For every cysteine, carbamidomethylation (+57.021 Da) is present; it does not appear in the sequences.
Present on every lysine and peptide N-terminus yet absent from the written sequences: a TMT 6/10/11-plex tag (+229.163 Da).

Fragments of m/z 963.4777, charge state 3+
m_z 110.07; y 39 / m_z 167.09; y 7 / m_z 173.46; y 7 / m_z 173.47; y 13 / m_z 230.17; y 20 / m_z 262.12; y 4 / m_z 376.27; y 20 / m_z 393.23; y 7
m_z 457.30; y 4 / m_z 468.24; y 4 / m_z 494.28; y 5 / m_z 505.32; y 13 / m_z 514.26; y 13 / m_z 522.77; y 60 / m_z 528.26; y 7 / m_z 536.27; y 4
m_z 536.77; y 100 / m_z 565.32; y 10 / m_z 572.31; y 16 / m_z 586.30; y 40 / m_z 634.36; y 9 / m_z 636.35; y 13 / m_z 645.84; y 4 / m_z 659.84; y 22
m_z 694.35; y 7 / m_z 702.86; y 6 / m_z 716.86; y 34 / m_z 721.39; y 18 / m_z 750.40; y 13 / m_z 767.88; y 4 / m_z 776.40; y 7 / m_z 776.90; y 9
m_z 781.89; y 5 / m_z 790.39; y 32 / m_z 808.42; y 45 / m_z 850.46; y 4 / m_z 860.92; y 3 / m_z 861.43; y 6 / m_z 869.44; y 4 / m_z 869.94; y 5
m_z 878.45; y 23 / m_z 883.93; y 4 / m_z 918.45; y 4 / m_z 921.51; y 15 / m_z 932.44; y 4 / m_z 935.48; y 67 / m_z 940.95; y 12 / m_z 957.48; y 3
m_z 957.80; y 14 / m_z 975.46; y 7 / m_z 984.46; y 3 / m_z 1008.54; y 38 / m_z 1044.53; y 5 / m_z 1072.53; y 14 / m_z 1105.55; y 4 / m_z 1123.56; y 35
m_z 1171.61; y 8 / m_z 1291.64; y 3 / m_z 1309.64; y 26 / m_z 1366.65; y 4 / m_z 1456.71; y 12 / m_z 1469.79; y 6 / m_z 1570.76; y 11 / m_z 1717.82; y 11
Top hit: YTAANQGHVFNFWDSLSSEEK, very strong, 99%
Precursor mass error: -2.4 ppm | Cleavages seen: 20 of 20 | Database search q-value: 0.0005 | Precursor neutral mass: 2887.411 Da
Identified fragments: 110.07 is Imm-H, 230.17 is cleaved tag, 262.12 is internal FN, 376.27 is y1, 393.23 is b1, 494.28 is b2, 505.32 is y2, 528.26 is b8-NH3²⁺, 536.77 is b8²⁺, 565.32 is b3, 586.30 is b9²⁺, 634.36 is y3, 636.35 is b4, 659.84 is b10²⁺, 716.86 is b11²⁺, 721.39 is y4, 750.40 is b5, 781.89 is b12-NH3²⁺, 790.39 is b12²⁺, 808.42 is y5, 850.46 is a6, 861.43 is b6-NH3, 878.45 is b6, 918.45 is b7-NH3, 921.51 is y6, 932.44 is b14-NH3²⁺, 935.48 is b7, 940.95 is b14²⁺, 957.48 is p-H2O³⁺, 957.80 is p-NH3³⁺, 975.46 is b15-H2O²⁺, 984.46 is b15²⁺, 1008.54 is y7, 1044.53 is a8, 1072.53 is b8, 1105.55 is y8-H2O, 1123.56 is y8, 1171.61 is b9, 1291.64 is y9-H2O, 1309.64 is y9, 1456.71 is y10, 1570.76 is y11, 1717.82 is y12

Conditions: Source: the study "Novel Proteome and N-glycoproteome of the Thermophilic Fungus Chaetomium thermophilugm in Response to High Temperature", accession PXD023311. Source species: Thermochaetoides thermophila. Sample details: strain: CGMCC 3.17990; material: mycelium; medium: CCM medium; time: 3 days growth; temperature: 30, 50 and 55 °C mixed in one TMT set; fraction: 5. Enzyme used for proteolysis: trypsin. Recorded with HCD fragmentation (instrument: Q Exactive Plus).